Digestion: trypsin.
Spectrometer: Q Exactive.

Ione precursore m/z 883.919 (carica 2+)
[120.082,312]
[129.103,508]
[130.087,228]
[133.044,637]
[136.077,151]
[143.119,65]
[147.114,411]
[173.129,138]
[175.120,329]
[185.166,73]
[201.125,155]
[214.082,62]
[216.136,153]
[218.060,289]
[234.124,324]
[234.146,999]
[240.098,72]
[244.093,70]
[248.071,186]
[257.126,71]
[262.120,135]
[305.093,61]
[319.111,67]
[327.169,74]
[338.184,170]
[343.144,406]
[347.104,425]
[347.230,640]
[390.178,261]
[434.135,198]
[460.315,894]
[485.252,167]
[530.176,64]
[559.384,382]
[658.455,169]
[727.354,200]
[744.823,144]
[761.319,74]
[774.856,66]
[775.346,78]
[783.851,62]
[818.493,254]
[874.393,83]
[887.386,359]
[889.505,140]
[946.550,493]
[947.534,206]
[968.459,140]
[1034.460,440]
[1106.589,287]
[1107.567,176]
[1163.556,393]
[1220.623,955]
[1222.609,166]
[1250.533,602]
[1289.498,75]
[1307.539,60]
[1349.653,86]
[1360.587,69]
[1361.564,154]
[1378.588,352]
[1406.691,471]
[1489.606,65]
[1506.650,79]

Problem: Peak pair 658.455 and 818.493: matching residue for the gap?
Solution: Delta = 160.038; match: cysteine (C) with carbamidomethylation (residue mass 160.031).

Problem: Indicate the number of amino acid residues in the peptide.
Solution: Residue count: 17.

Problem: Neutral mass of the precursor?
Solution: 1765.823 Da, calculated as (m/z − 1.00728) × 2.

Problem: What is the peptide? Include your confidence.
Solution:
1. LSC(cam)GEGGC(cam)GAC(cam)VVLLSK, 99%

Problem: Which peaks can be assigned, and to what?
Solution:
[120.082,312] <?>
[129.103,508] <y1-H2O>
[130.087,228] <y1-NH3>
[133.044,637] <immonium C(cam)>
[136.077,151] <?>
[143.119,65] <?>
[147.114,411] <y1>
[173.129,138] <a2>
[175.120,329] <?>
[185.166,73] <?>
[201.125,155] <b2>
[214.082,62] <?>
[216.136,153] <y2-H2O>
[218.060,289] <internal C(cam)G>
[234.124,324] <?>
[234.146,999] <y2>
[240.098,72] <?>
[244.093,70] <internal GEG>
[248.071,186] <internal SC(cam)>
[257.126,71] <?>
[262.120,135] <?>
[305.093,61] <internal SC(cam)G>
[319.111,67] <?>
[327.169,74] <?>
[338.184,170] <?>
[343.144,406] <b3-H2O>
[347.104,425] <internal C(cam)GE>
[347.230,640] <y3>
[390.178,261] <?>
[434.135,198] <internal SC(cam)GE>
[460.315,894] <y4>
[485.252,167] <?>
[530.176,64] <?>
[559.384,382] <y5>
[658.455,169] <y6>
[727.354,200] <?>
[744.823,144] <?>
[761.319,74] <?>
[774.856,66] <y15-H2O++>
[775.346,78] <y15-NH3++>
[783.851,62] <y15++>
[818.493,254] <y7>
[874.393,83] <?>
[887.386,359] <?>
[889.505,140] <y8>
[946.550,493] <y9>
[947.534,206] <?>
[968.459,140] <?>
[1034.460,440] <?>
[1106.589,287] <y10>
[1107.567,176] <?>
[1163.556,393] <?>
[1220.623,955] <y12>
[1222.609,166] <?>
[1250.533,602] <?>
[1289.498,75] <b13-H2O>
[1307.539,60] <b13>
[1349.653,86] <y13>
[1360.587,69] <?>
[1361.564,154] <?>
[1378.588,352] <?>
[1406.691,471] <y14>
[1489.606,65] <?>
[1506.650,79] <?>

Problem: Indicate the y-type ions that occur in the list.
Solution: y1, y2, y3, y4, y5, y6, y7, y8, y9, y10, y12, y13, y14 and y15.

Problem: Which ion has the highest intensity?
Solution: The annotation at m/z 234.146 is y2, which stands for the last 2 residues (SK), charge 1+.